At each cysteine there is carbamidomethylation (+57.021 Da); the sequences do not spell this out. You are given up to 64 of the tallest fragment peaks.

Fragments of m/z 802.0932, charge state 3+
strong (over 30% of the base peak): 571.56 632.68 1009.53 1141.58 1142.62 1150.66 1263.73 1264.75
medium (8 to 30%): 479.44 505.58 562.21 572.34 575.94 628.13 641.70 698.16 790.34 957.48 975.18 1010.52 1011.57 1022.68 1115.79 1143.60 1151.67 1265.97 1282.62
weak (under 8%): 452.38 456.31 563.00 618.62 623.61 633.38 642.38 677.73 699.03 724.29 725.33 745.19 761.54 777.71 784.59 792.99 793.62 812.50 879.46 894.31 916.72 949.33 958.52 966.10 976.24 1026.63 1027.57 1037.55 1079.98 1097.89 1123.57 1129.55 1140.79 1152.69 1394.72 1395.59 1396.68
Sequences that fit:
1) LWGVGPTTPAGLIPSPELQEWR, highly likely, 90%
Mods: none
Chemical formula: C112H170N28O31
Theoretical neutral mass: 2403.2587 Da
Precursor mass error: -0.4 ppm
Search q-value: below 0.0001
Precursor neutral mass: 2403.258 Da
Residues whose order the peaks leave open: L1-V4, G5-T8, P9-G11, P14-S15, P16-E20
Peak labels: [(456.31, "b4+"), (479.44, "y7++"), (571.56, "y9++"), (575.94, "b12++"), (628.13, "y10++"), (632.68, "b13++"), (812.50, "b8+"), (957.48, "y7+"), (958.52, "y7+ isotope"), (975.18, "y18++"), (1022.68, "b20++"), (1037.55, "b11+"), (1115.79, "b21++"), (1123.57, "y9-H2O+"), (1141.58, "y9+"), (1142.62, "y9+ isotope"), (1150.66, "b12+"), (1151.67, "b12+ isotope"), (1263.73, "b13+"), (1264.75, "b13+ isotope")]

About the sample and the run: The origin of the sample is Magallana gigas. Experimental condition: material: gill mitochondria; extract: phosphoprotein-enriched mitochondrial proteins. Enzyme used for proteolysis: trypsin. Fragment masses are of low resolution, good to about 0.5 m/z.